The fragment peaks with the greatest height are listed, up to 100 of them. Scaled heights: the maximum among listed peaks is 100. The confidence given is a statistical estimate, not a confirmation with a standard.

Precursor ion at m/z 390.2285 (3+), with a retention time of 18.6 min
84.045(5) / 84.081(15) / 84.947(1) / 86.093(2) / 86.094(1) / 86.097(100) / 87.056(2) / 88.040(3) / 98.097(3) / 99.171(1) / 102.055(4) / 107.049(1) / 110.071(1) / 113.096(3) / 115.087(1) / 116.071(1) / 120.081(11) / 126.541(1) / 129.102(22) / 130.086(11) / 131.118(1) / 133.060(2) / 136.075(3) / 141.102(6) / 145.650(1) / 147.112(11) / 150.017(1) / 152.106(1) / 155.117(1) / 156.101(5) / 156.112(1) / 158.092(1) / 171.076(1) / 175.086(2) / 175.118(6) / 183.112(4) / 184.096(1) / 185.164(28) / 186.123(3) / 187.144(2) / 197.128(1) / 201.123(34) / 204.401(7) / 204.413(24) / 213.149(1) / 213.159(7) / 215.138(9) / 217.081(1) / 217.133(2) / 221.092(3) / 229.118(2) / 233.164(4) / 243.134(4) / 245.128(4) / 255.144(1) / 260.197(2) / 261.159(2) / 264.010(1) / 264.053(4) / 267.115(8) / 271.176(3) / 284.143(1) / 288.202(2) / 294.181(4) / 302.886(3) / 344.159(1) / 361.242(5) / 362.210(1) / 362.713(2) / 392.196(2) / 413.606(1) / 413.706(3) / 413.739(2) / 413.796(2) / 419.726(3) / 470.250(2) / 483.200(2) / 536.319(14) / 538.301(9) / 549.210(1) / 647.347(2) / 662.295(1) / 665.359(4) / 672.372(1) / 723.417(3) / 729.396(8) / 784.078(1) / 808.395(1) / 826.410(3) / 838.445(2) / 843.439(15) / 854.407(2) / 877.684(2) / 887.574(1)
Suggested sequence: unknown
Precursor neutral mass: 1167.664 Da

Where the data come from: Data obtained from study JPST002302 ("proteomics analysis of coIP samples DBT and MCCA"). The sample was prepared from Mus musculus. Experimental condition: treatment: anti-MCCA antibody pull-down. The peptides come from proteins digested with trypsin. Setup: Q Exactive, HCD.